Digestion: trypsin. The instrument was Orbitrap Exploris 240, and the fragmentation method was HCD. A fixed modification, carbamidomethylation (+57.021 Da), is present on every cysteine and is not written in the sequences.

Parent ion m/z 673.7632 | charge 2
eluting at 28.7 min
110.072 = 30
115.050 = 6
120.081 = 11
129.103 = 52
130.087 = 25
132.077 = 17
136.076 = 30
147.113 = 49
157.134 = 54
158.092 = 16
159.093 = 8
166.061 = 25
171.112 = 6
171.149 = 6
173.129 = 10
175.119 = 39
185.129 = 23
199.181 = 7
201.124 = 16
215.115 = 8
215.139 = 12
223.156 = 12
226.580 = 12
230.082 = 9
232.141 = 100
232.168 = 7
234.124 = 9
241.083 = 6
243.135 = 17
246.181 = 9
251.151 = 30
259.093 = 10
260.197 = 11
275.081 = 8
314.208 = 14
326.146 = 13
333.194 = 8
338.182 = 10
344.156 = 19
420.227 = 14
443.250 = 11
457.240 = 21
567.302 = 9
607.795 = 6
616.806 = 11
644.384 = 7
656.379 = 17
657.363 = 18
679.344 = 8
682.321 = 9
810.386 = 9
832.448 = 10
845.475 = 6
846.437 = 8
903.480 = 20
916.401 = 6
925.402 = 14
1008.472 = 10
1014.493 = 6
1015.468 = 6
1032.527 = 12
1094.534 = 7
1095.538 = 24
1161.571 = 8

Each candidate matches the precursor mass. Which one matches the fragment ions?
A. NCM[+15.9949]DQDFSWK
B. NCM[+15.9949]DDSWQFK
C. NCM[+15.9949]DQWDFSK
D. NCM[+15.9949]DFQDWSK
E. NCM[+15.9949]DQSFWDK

A, i.e. NCM[+15.9949]DQDFSWK.

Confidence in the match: 99%
Peak assignments: 120.081 (immonium F); 129.103 (y(1)-H2O); 130.087 (y(1)-NH3); 147.113 (y(1)); 159.093 (immonium W); 275.081 (b(2)); 333.194 (y(2)); 420.227 (y(3)); 567.302 (y(4)); 682.321 (y(5)); 810.386 (y(6)); 925.402 (y(7))